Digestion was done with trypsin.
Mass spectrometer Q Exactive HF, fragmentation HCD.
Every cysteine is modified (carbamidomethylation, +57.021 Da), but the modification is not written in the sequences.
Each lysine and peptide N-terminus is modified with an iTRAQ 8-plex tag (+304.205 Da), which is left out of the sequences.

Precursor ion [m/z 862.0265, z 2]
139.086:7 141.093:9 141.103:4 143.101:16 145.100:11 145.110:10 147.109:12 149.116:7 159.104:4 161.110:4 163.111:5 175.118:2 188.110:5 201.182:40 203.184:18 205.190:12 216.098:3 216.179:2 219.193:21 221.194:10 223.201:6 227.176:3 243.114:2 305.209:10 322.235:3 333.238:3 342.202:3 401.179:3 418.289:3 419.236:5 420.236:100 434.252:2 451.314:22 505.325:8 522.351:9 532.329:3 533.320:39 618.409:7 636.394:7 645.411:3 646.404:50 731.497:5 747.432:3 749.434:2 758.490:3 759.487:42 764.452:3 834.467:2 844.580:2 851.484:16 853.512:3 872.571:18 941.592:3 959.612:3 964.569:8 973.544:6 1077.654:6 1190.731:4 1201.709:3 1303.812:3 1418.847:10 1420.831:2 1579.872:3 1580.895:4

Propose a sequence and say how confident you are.
DILLISQNAK
Conf.: high, 99%

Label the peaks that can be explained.
b1: 420.236
b3: 646.404
b4: 759.487
b2: 533.320
y1: 451.314
b5: 872.571
y5: 851.484
whole tag: 305.209
y2: 522.351
a2: 505.325
y6: 964.569
a3: 618.409
y3: 636.394
y7: 1077.654
a4: 731.497
y8: 1190.731
b6-H2O: 941.592
b8: 1201.709
int(SQ): 216.098
y4: 764.452
int(IL): 227.176
y9: 1303.812
y4-NH3: 747.432
precursor-NH3^2+: 853.512
a5: 844.580

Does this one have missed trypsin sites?
No site was missed.

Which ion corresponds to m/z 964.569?
It is y6 at m/z 964.569: the last 6 residues (ISQNAK), charge 1+.